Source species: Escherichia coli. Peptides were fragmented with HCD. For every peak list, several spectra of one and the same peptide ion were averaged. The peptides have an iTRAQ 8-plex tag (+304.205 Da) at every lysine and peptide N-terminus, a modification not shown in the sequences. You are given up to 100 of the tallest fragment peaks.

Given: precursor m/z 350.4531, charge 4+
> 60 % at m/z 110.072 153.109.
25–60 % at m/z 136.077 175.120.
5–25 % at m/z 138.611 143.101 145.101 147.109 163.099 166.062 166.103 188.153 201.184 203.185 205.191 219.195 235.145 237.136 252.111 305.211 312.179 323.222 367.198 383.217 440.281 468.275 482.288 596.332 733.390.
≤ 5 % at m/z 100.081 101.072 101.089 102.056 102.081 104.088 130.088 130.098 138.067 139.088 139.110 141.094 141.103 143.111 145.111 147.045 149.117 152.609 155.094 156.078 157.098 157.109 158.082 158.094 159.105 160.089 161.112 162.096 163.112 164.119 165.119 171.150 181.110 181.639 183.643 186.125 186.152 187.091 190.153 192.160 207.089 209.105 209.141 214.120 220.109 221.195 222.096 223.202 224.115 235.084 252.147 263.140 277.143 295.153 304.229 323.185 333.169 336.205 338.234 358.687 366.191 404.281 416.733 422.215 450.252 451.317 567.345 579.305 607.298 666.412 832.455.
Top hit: YVVHNVAHR
Match probability: 0.99
Chemical formula: C56[13C]7H99N20[15N]O15; Matched intensity: 48%; From protein: Glutamine synthetase (glnA, P0A9C5); Position in protein: 241-249; Order taken from the database: none
Identified fragments: [(175.120, "y1"), (312.179, "y2"), (383.217, "y3"), (482.288, "y4"), (596.332, "y5"), (733.390, "y6"), (367.198, "y6(2+)"), (832.455, "y7"), (416.733, "y7(2+)"), (468.275, "b1"), (567.345, "b2"), (666.412, "b3"), (157.109, "y1-H2O"), (158.094, "y1-NH3"), (295.153, "y2-NH3"), (366.191, "y3-NH3"), (579.305, "y5-NH3"), (358.687, "y6-NH3(2+)"), (450.252, "b5-H2O(2+)"), (440.281, "a1"), (181.110, "AH-CO internal"), (186.125, "NV-CO internal"), (209.105, "AH internal"), (209.141, "VH-CO internal"), (214.120, "NV internal"), (224.115, "HN-CO internal"), (237.136, "VH internal"), (252.111, "HN internal"), (336.205, "VVH internal"), (422.215, "HNVA internal"), (110.072, "imm. H"), (136.077, "imm. Y"), (305.211, "cleaved tag")]